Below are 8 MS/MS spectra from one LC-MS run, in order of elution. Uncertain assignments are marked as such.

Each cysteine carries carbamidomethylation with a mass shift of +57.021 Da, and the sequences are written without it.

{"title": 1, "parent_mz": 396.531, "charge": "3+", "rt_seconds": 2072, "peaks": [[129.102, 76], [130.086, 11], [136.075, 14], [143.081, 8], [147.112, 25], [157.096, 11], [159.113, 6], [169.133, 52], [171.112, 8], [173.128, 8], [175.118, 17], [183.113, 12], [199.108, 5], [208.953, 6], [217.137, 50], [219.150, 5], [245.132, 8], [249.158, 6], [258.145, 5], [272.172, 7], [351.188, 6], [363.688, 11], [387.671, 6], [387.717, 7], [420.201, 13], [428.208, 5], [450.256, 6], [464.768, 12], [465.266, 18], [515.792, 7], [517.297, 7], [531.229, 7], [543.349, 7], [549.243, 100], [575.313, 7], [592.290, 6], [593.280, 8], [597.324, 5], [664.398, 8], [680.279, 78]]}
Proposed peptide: RGHVFEESQV (0.75)
Measured neutral mass: 1186.571 Da
Explained peaks:
b3	351.19
b6(2+)	363.69
b7(2+)	428.21
b4	450.26
b5	597.32

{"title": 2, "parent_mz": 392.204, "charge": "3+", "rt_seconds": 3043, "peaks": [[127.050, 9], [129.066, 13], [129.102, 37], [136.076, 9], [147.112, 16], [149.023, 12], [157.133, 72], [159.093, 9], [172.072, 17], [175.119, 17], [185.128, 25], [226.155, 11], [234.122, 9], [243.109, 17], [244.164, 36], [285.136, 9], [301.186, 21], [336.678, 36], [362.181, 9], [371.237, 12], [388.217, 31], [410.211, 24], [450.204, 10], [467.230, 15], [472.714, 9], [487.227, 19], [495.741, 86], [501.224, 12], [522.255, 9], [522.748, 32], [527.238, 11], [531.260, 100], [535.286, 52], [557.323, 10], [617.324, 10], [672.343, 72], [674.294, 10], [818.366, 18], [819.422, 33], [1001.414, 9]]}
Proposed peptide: LAGNFHFSGPK (0.75)
Measured neutral mass: 1173.590 Da
Explained peaks:
internal-AG	129.07
y1-18	129.10
y1	147.11
a2	157.13
internal-GN	172.07
b2	185.13
y2-18	226.16
internal-AGN	243.11
y2	244.16
internal-FH	285.14
y3	301.19
y6(2+)	336.68
y4	388.22
y7(2+)	410.21
y8(2+)	467.23
y9-17(2+)	487.23
y9(2+)	495.74
y10-18(2+)	522.26
y10-17(2+)	522.75
y10(2+)	531.26
y5	535.29
y6	672.34
y7	819.42

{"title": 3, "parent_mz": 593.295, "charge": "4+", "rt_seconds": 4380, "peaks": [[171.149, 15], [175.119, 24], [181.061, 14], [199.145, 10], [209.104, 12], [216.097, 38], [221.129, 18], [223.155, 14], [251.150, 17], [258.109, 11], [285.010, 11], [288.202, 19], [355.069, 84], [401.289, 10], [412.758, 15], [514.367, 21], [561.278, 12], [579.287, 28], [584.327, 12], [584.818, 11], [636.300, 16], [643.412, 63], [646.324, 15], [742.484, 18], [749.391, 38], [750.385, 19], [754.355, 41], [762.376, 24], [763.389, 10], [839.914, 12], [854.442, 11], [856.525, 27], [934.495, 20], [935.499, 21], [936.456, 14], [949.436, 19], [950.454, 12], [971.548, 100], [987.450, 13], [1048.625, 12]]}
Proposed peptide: HSLPSGLGLSETQITSHGFDGTK via the M+1 peak (0.60)
Measured neutral mass: 2369.151 Da (M+1 peak)
Explained peaks:
b6-18	561.28
b6	579.29
y12(2+)	646.32
b8	749.39
y14(2+)	754.36
y9	949.44

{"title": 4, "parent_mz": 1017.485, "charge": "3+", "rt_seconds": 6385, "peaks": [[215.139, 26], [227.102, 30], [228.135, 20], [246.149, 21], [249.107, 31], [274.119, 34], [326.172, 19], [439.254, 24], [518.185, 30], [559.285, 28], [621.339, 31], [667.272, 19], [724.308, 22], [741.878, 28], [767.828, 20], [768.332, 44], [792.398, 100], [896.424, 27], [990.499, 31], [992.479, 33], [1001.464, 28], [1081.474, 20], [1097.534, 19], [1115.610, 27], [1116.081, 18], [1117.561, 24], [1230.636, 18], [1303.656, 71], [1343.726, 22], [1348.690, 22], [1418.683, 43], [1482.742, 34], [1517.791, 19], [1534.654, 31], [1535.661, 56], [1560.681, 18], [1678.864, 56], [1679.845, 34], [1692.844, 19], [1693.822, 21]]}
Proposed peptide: not identified
Measured neutral mass: 3049.433 Da

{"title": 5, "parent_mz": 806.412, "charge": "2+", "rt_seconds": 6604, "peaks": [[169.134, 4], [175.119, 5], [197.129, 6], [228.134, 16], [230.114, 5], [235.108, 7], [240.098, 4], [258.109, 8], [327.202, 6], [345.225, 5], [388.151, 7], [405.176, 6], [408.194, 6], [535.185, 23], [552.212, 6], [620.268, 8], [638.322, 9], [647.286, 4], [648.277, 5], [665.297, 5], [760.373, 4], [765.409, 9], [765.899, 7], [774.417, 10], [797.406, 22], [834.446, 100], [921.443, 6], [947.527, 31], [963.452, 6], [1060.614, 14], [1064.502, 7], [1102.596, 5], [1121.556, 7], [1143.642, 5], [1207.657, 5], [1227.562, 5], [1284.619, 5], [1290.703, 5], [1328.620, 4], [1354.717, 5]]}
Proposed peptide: QEFM[Oxidation]ILPVGASTFR (0.99)
Elemental formula: C73H114N18O21S
Monoisotopic mass: 1610.8127 Da
Bond coverage: 7 of 13
Measured neutral mass: 1610.809 Da
Specificity: one end was not made by the enzyme
Explained peaks:
internal-PV-28	169.13
y1	175.12
internal-PV	197.13
internal-VGA	228.13
a2	230.11
b2-18	240.10
b2	258.11
b3-17	388.15
b3	405.18
internal-FM[Oxidation]I	408.19
b4-17	535.19
b4	552.21
y6	638.32
b5-18	647.29
b5	665.30
b6-18	760.37
p-64(2+)	774.42
p-18(2+)	797.41
y8	834.45
y9	947.53
y10	1060.61
y11	1207.66
y12	1354.72

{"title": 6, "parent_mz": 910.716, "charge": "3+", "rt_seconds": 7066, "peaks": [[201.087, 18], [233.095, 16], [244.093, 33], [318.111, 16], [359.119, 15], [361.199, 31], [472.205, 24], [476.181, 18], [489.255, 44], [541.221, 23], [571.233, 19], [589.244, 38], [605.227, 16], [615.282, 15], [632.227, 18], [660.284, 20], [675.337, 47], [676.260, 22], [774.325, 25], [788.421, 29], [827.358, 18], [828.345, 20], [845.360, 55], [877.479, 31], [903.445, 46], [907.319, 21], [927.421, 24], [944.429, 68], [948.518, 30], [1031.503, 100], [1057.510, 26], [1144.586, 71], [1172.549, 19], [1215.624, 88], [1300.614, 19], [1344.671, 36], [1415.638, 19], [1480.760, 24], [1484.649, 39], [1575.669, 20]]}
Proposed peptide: GNCEDEPMDSTMEDAVAGDFALINK via the M+1 peak (0.55)
Measured neutral mass: 2729.126 Da (M+1 peak)
Explained peaks:
y8	877.48
y9	948.52
y12-18	1215.62
y13-18	1344.67

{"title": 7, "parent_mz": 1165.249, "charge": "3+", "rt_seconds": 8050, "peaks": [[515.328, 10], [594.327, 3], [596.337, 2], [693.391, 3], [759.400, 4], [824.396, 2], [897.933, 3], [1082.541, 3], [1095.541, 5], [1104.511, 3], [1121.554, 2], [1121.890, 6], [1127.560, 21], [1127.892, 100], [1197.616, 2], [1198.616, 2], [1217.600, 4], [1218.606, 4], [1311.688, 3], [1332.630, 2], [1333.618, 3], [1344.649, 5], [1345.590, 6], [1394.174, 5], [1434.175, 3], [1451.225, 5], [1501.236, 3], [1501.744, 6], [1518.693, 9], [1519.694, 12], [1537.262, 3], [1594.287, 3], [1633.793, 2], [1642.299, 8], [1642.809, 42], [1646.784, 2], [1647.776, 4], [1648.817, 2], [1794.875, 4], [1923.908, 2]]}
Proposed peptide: no reliable match
Measured neutral mass: 3492.725 Da

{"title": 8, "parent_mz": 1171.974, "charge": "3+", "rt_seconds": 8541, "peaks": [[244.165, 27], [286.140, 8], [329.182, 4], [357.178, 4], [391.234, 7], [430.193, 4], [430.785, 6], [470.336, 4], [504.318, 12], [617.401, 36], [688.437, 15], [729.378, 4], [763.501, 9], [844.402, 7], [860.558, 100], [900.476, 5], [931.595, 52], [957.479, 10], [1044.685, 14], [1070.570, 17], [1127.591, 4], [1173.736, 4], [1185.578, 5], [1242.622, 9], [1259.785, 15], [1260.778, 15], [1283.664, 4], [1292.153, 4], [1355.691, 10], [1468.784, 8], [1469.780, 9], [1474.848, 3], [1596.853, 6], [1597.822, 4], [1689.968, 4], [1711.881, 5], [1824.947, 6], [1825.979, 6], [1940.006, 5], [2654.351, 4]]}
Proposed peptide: AVDLSKDDLLGDILQDLNTDVSQIAPPPVLIPK via the M+1 peak (0.60); else AVDLSKDDLLGDILQDLN[Deamidated]TDVSQIAPPPVLIPK (0.15); else AVDLSKDDLLGDILQDLNTDVSQ[Deamidated]IAPPPVLIPK (0.10)
Measured neutral mass: 3512.900 Da (M+1 peak)
Explained peaks (best match):
y2	244.17
b3	286.14
internal-LNT	329.18
internal-LQD	357.18
internal-PPPV	391.23
internal-NTDV	430.19
y8(2+)	430.79
y4	470.34
internal-PPPVL	504.32
internal-PPPVLI	617.40
b7	729.38
y7	763.50
b8	844.40
y8	860.56
y9	931.60
b9	957.48
y10	1044.69
b10	1070.57
b11	1127.59
b12	1242.62
y12	1259.79
y12 iso1	1260.78
b13	1355.69
b14	1468.78
b14 iso1	1469.78
b15	1596.85
b16	1711.88
b17	1824.95

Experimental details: The specimen is from Cricetulus griseus. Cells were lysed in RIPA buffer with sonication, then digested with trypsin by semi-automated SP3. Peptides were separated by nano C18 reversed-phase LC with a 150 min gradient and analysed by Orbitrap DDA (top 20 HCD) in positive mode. The sample: strain: CHO-K1 (monoclonal antibody producing); material: cells; medium: SFM-II; treatment: 37 °C (no shift). Protease for the digest: trypsin. The instrument in this experiment was Orbitrap Eclipse; ions were fragmented by HCD.